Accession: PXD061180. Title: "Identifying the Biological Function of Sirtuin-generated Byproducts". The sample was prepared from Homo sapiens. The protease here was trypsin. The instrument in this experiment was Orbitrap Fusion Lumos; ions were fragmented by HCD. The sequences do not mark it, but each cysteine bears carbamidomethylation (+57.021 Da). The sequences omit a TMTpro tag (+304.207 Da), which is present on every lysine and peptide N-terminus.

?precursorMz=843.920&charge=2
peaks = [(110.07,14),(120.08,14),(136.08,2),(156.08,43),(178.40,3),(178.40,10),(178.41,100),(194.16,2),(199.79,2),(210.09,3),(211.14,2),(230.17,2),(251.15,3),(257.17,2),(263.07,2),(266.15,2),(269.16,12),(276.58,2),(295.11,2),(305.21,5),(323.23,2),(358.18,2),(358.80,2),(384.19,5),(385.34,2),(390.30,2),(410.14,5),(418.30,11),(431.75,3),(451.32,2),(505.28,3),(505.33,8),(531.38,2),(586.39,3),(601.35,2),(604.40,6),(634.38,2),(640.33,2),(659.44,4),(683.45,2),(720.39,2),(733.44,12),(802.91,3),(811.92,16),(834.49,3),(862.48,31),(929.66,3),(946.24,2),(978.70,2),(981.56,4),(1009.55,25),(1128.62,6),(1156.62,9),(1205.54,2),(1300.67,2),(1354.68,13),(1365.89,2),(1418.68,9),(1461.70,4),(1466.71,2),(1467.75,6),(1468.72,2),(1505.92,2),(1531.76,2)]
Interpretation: LSVEEFFM[+15.9949]DLH - 0.99
PTMs: oxidation on M8; Chemical formula: C71[13C]7H116N14[15N]2O23S; Theoretical neutral mass: 1685.8295 Da; Cleavages seen: 10 of 10; Protein's organism: Homo sapiens; Peptide ends: one end was not made by the enzyme
Fragment ions: 110.07 is imm. H; 120.08 is imm. F; 156.08 is y1; 251.15 is y2-H2O; 263.07 is M[+15.9949]D internal; 269.16 is y2; 295.11 is FM[+15.9949] internal; 305.21 is whole tag; 384.19 is y3; 390.30 is a1; 410.14 is FM[+15.9949]D internal; 418.30 is b1; 505.33 is b2; 586.39 is b3-H2O; 604.40 is b3; 733.44 is b4; 811.92 is precursor-CH4SO^2+; 834.49 is a5; 862.48 is b5; 981.56 is a6; 1009.55 is b6; 1128.62 is a7; 1156.62 is b7; 1205.54 is y10-CH4SO; 1354.68 is b9-CH4SO; 1418.68 is b9; 1531.76 is b10